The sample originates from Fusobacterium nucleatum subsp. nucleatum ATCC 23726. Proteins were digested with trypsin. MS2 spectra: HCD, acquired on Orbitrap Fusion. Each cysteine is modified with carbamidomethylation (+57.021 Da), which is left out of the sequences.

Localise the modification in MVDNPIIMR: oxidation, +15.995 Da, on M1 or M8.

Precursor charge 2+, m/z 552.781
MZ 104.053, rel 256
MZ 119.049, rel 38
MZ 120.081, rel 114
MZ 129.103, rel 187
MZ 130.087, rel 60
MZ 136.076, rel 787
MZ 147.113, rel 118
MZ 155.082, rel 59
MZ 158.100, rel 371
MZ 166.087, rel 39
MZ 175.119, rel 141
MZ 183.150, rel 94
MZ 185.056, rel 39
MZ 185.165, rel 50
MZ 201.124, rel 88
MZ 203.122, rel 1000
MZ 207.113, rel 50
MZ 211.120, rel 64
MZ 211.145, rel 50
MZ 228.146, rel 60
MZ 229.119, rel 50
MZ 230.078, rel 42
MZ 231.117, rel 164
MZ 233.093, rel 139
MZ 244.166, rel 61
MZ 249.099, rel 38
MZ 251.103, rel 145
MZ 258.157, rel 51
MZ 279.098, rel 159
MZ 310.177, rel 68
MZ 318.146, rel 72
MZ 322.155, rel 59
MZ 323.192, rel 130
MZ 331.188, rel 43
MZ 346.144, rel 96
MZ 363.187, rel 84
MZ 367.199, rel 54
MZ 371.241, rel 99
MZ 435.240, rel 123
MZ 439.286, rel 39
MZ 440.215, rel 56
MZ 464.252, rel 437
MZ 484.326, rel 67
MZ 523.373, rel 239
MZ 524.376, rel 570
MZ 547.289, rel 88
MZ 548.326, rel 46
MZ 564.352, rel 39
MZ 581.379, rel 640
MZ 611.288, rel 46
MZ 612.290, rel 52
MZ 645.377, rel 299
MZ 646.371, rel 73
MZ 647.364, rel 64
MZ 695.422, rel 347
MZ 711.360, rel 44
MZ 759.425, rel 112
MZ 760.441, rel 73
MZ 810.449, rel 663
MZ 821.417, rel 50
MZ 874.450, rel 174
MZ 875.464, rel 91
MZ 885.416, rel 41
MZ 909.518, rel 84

The peptide is MVDNPIIM(+15.99)R; the site is M8. The ions b2 at 231.117, y5 at 645.377 and y7 at 874.450 fit M8 and not M1.

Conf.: high
Peak identities: 104.053 [immonium M], 175.119 [y1], 203.122 [a2], 231.117 [b2], 258.157 [y2-CH4SO], 318.146 [a3], 322.155 [y2], 323.192 [y5^2], 346.144 [b3], 371.241 [y3-CH4SO], 435.240 [y3], 440.215 [internal DNPI], 484.326 [y4-CH4SO], 548.326 [y4], 581.379 [y5-CH4SO], 645.377 [y5], 695.422 [y6-CH4SO], 759.425 [y6], 810.449 [y7-CH4SO], 874.450 [y7], 909.518 [y8-CH4SO]